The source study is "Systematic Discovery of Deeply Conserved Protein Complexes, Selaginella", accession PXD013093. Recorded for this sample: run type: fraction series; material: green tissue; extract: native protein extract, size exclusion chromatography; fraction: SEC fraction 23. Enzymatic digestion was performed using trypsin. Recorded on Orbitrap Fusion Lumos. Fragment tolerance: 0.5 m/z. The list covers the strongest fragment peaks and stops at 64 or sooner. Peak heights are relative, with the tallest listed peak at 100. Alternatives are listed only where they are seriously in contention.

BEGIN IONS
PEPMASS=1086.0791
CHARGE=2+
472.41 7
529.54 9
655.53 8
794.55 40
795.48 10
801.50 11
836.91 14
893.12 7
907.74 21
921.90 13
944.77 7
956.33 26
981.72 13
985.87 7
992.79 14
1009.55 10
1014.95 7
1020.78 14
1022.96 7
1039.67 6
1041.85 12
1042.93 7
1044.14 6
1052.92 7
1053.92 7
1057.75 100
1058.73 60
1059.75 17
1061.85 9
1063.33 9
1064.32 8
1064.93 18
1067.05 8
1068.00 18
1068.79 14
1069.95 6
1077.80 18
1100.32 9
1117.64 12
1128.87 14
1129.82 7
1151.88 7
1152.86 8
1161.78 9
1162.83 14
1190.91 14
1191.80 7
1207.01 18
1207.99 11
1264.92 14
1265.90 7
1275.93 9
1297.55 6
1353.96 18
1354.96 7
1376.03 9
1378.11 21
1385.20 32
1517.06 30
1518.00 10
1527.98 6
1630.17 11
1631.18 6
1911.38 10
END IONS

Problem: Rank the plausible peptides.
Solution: M[+15.9949]IPALIYYLGLLGEDFQAK (near certain)

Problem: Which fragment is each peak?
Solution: y7 = 794.55, y13 = 1517.06, y17²⁺ = 956.33, b12 = 1378.11, y8 or y16²⁺ = 907.74, y12 = 1353.96, y10 = 1077.80, b11 = 1264.92, y11 = 1190.91, y9 = 1020.78, b8 = 981.72, y14 = 1630.17, y17 = 1911.38, y13+i = 1518.00, y7+i = 795.48, b6 = 655.53, b11+i = 1265.90, b10 = 1151.88, y11+i = 1191.80, y12+i = 1354.96, y14+i = 1631.18

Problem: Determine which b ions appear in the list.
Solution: b6, b8, b10, b11 and b12.

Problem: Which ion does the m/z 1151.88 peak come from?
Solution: The identity of the m/z 1151.88 peak is b10: the first 10 residues (MIPALIYYLG), charge 1+.

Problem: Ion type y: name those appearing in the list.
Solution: y7, y9, y10, y11, y12, y13, y14 and y17.

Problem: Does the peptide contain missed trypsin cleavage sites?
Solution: Zero missed sites.